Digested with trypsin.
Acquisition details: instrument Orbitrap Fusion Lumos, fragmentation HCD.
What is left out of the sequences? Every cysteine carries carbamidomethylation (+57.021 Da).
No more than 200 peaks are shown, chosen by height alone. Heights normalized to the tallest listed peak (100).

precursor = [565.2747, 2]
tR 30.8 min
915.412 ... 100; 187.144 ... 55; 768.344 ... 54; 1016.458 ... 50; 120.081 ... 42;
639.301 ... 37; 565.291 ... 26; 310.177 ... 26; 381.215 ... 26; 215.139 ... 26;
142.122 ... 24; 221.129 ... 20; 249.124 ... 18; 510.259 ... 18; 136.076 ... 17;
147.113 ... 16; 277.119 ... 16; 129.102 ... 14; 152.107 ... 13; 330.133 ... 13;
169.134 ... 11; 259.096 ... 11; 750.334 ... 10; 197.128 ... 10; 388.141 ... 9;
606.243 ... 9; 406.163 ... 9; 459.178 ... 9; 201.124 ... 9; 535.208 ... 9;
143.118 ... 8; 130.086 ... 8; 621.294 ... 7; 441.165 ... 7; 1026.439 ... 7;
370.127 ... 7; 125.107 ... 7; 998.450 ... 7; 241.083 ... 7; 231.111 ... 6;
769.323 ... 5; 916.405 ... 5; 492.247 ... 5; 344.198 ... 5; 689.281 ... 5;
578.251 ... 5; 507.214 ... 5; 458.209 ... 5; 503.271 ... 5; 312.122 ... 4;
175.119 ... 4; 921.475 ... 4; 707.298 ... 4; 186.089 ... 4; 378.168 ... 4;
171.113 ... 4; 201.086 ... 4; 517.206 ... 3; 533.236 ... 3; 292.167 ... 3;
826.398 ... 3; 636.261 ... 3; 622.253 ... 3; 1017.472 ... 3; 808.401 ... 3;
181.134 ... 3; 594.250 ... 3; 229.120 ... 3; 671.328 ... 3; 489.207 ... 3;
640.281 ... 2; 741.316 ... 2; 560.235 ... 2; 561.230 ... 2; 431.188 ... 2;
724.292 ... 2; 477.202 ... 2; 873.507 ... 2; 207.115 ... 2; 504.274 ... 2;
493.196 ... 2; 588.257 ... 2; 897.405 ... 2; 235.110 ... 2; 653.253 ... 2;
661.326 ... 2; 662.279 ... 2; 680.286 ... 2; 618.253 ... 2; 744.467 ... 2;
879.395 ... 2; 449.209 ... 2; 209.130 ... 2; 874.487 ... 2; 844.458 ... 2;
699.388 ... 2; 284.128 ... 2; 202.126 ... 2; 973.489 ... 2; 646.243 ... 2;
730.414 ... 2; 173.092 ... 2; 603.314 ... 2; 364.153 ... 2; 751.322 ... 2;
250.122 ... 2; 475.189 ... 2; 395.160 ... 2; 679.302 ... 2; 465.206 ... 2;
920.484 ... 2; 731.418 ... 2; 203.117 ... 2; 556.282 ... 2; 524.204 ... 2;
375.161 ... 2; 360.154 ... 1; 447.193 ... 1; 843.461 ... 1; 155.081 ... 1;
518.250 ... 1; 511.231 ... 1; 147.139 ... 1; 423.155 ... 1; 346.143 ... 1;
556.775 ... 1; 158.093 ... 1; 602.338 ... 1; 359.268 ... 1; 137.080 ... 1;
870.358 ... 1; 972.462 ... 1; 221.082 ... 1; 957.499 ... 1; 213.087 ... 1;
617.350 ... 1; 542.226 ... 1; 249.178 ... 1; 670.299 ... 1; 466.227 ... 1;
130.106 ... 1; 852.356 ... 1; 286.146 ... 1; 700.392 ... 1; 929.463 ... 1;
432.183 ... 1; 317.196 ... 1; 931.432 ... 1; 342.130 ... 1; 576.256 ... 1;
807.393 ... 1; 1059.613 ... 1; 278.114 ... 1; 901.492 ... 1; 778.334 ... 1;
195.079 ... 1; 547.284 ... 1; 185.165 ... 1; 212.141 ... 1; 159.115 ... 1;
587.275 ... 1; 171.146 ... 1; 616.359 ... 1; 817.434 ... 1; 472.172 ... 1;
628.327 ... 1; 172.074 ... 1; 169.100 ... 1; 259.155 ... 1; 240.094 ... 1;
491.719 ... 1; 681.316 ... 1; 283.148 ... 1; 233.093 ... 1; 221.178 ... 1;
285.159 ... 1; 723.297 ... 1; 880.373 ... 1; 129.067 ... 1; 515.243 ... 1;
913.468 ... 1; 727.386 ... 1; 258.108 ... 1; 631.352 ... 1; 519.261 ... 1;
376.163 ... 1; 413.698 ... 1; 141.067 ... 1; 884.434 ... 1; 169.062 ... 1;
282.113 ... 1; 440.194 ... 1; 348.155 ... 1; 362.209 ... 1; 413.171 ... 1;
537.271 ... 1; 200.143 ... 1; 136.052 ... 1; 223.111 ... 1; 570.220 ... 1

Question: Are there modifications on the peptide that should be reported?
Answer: No, none to report.

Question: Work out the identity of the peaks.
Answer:
147.113	y1+
310.177	y2+
381.215	y3+
510.259	y4+
639.301	y5+
768.344	y6+
915.412	y7+
458.209	y7++
1016.458	y8+
215.139	b2+
362.209	b3+
129.102	y1-H2O+
130.086	y1-NH3+
292.167	y2-H2O+
492.247	y4-H2O+
621.294	y5-H2O+
750.334	y6-H2O+
751.322	y6-NH3+
897.405	y7-H2O+
449.209	y7-H2O++
998.450	y8-H2O+
197.128	b2-H2O+
344.198	b3-H2O+
187.144	a2+
173.092	internal-EA-CO
201.086	internal-EA
207.115	internal-AY-CO
221.129	internal-TF-CO
235.110	internal-AY
249.124	internal-TF
277.119	internal-FE
312.122	internal-EEA-H2O
330.133	internal-EEA
346.143	internal-EAY-H2O
360.154	internal-TFE-H2O
364.153	internal-EAY
378.168	internal-TFE
406.163	internal-FEE
493.196	internal-EEAY
507.214	internal-TFEE
535.208	internal-FEEE
120.081	imm. F
136.076	imm. Y
130.106	y1-H2O+ iso1
137.080	imm. Y iso1

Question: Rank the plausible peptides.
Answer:
  LTFEEEAYK: 0.99

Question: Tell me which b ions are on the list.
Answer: b2 and b3.